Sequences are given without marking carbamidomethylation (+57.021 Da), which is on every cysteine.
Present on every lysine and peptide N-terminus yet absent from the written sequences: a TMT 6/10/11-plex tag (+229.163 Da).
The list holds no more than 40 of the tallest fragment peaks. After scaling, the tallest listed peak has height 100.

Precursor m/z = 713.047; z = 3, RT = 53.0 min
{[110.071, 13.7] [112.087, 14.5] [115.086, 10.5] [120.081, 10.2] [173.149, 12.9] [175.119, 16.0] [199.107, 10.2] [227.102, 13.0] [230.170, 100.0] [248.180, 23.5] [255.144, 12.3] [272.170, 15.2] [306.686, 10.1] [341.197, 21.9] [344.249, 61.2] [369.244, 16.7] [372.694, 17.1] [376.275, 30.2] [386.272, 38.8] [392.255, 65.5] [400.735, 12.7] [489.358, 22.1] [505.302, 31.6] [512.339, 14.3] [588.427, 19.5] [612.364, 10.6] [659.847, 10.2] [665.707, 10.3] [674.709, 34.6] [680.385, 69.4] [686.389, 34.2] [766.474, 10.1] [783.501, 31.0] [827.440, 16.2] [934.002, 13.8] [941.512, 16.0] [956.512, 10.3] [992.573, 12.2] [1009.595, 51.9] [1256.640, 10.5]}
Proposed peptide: RPES(+79.97)FTTPEGPKPR
Posterior probability: 0.90
Runners-up: RPESFTT(+79.97)PEGPKPR (0.05)
Formula: C86[13C]8H152N23[15N]2O29P; Theoretical neutral mass: 2136.1134 Da; Explained intensity: 61%; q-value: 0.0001; From protein: Histone RNA hairpin-binding protein (SLBP, Q14493); Protein positions: 56-69; Precursor neutral mass: 2136.119 Da
Assignments (top candidate):
  175.12 y1+
  272.17 y2+
  783.50 y5+
  392.26 y5++
  1009.60 y7+
  505.30 y7++
  386.27 b1+
  612.36 b3+
  306.69 b3++
  255.14 y2-NH3+
  766.47 y5-NH3+
  992.57 y7-NH3+
  827.44 y13-H3PO4++
  341.20 b4-H3PO4++
  1256.64 b9-H3PO4+
  680.39 prec-H3PO4+++
  199.11 internal TP
  227.10 internal PE
  512.34 internal GPK
  112.09 Imm-R-NH3
  120.08 Imm-F
  230.17 whole tag

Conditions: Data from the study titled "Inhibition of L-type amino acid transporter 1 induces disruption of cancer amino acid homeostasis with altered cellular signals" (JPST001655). Derived from Homo sapiens. The sample: material: biliary tract cancer cells; strain: KKU-100; time: 15 min; extract: Fe(III)-IMAC phosphopeptide enrichment. Protein cleavage by trypsin. Measurements were performed with Q Exactive as the instrument.